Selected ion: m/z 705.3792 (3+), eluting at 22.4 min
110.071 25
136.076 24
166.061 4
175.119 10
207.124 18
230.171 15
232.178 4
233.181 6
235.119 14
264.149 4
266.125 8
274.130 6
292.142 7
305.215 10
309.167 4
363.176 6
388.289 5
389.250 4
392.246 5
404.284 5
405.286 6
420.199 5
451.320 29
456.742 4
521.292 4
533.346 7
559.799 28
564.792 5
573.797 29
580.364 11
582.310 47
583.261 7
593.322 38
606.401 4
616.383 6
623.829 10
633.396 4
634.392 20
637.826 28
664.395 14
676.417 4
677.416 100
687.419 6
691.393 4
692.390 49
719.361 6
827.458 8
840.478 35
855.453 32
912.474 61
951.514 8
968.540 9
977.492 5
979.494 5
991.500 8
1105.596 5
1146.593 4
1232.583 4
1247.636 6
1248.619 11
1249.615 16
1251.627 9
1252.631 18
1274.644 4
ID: (tmtpro)-SSNVYGPHQYPEK(tmtpro)
Confidence in the match: confident, 99%
Other possibilities: -
Elemental formula: C83[13C]14H146N20[15N]4O28
Theoretical neutral mass: 2113.1089 Da
From protein: dTDP-D-glucose 4,6-dehydratase (TGDS, O95455)
Taxon: Homo sapiens
Order not shown by the fragments: S2-N3
Fragment assignments: 110.071 = immonium H, 136.076 = immonium Y, 207.124 = internal PH-CO, 235.119 = internal PH, 266.125 = internal HQ, 292.142 = internal GPH, 305.215 = tag ion, 363.176 = internal PHQ, 392.246 = b1, 420.199 = internal GPHQ, 451.320 = y1, 564.792 = b8-H2O(2+), 573.797 = b8(2+), 580.364 = y2, 593.322 = b3, 637.826 = b9(2+), 664.395 = a4, 677.416 = y3, 692.390 = b4, 719.361 = b10(2+), 827.458 = a5, 840.478 = y4, 855.453 = b5, 912.474 = b6, 951.514 = y5-NH3, 968.540 = y5, 1105.596 = y6, 1146.593 = b8, 1274.644 = b9

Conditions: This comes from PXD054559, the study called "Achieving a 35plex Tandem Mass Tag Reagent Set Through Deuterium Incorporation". The sample comes from Homo sapiens. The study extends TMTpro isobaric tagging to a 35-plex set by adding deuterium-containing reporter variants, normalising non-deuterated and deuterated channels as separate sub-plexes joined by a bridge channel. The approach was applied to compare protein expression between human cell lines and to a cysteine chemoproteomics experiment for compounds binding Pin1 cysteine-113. The sample: material: cells. Digestion: trypsin. The method of fragmentation was HCD.